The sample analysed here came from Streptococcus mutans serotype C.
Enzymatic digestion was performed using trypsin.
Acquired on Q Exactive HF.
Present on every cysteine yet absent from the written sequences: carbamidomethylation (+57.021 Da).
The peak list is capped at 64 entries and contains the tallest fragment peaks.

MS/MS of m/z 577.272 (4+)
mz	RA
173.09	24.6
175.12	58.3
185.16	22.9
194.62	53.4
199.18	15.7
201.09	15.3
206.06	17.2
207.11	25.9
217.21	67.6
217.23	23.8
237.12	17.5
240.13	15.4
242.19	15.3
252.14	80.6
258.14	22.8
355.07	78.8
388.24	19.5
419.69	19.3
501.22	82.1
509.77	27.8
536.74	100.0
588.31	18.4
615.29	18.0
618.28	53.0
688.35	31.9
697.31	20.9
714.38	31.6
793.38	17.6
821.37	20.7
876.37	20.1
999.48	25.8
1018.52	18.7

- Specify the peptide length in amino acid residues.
  The peptide is 20 residues long.

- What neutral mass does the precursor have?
  From (m/z − 1.00728) × 4 we get 2305.059 Da.

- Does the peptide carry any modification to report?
  Yes, it has deamidation on N16.

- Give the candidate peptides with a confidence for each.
  EAILKNEDGTYAYYGN[Deamidated]DGRR
Certainty: 0.98

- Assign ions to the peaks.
  175.12: y1 +R
388.24: y3 +GR
194.62: y3^2
252.14: y4^2 +D
419.69: y7^2 +YGN[Deamidated]
501.22: y8^2 +Y
536.74: y9^2 +A
618.28: y10^2 +Y
697.31: y12^2 +GT
876.37: y15^2 +NED
201.09: b2 +EA
173.09: a2
242.19: internal LK

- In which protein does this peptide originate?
  dextransucrase (gtfB, M4JBT9), residues 1129 to 1148.

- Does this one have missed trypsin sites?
  Number missed: 2, directly after K5 and R19.